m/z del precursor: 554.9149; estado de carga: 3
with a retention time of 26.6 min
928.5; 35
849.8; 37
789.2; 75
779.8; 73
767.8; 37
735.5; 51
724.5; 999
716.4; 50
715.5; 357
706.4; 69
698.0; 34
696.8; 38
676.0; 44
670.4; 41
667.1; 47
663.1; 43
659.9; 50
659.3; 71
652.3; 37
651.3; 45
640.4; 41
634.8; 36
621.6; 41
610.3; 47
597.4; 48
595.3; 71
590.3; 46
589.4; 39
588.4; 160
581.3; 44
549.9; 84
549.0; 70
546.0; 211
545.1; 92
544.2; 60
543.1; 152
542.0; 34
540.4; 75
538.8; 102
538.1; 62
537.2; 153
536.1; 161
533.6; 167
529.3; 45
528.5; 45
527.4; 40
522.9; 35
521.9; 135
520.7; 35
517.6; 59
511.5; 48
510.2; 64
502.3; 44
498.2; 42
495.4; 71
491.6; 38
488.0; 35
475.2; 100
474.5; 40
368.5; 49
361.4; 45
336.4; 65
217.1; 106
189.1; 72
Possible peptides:
#1 SEEEHSDNM[Oxidation]LNTIK (confidence 98%)
Mods: oxidation on M9
Monoisotopic mass: 1661.7203 Da
Explained intensity: 11%
Observed mass: 1661.723 Da
Stretches of unproven order: S1-E2, E4-N8, L10-K14
Peak annotations: 588.4 -> y5; 217.1 -> b2; 475.2 -> y4 or b4; 189.1 -> a2; 659.3 -> y11^2+; 735.5 -> y6; 589.4 -> y5 isotope

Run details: In terms of species, the sample is from Drosophila melanogaster. The protease used was trypsin. Peptides were fragmented with CID. Fragments were measured at unit resolution, so match them within 0.5 m/z.